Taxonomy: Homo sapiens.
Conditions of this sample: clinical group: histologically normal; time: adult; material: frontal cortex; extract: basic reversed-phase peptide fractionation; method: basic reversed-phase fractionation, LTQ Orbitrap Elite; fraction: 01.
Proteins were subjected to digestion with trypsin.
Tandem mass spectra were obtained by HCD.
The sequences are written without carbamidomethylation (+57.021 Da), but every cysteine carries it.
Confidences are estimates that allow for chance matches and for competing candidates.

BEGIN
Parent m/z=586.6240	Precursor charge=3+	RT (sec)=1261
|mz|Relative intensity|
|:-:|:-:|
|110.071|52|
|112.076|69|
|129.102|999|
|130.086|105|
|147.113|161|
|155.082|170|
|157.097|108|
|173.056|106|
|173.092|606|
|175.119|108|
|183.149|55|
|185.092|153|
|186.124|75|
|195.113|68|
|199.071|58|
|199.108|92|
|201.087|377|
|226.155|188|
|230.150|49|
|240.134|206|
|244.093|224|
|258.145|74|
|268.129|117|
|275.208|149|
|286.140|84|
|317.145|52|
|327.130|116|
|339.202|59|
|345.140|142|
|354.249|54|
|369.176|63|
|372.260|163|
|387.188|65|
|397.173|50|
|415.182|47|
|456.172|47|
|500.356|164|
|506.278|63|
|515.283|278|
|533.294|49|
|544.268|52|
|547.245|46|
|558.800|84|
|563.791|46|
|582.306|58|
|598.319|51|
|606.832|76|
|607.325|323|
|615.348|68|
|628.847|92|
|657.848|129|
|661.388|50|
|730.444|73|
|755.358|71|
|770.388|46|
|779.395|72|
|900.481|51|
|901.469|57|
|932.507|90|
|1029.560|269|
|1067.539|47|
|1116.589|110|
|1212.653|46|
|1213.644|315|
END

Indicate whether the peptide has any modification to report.
Yes, the peptide bears deamidation on N11.

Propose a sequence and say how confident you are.
AEDGATPSPSN[Deamidated]ETPKKK
Estimated confidence: 98%

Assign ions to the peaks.
129.102 [y1-H2O], 130.086 [y1-NH3], 147.113 [y1], 157.097 [int PS-CO], 173.056 [int DG], 173.092 [a2], 185.092 [int PS], 199.108 [int TP], 201.087 [b2], 226.155 [int PK], 244.093 [int DGA], 268.129 [int TPS-H2O], 275.208 [y2], 286.140 [int TPS], 345.140 [int DGAT], 354.249 [int PKK], 369.176 [int PSPS], 500.356 [y4], 506.278 [y9-H2O²⁺], 515.283 [y9²⁺], 558.800 [y10²⁺], 598.319 [y11-H2O²⁺], 607.325 [y11²⁺], 657.848 [y12²⁺], 730.444 [y6], 770.388 [y15-H2O²⁺], 779.395 [y15²⁺], 932.507 [y8], 1029.560 [y9], 1116.589 [y10], 1213.644 [y11]

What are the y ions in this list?
y1, y2, y4, y6, y8, y9, y10, y11, y12 and y15.

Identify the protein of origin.
Myristoylated alanine-rich C-kinase substrate (MARCKS, P29966), residues 138 to 154.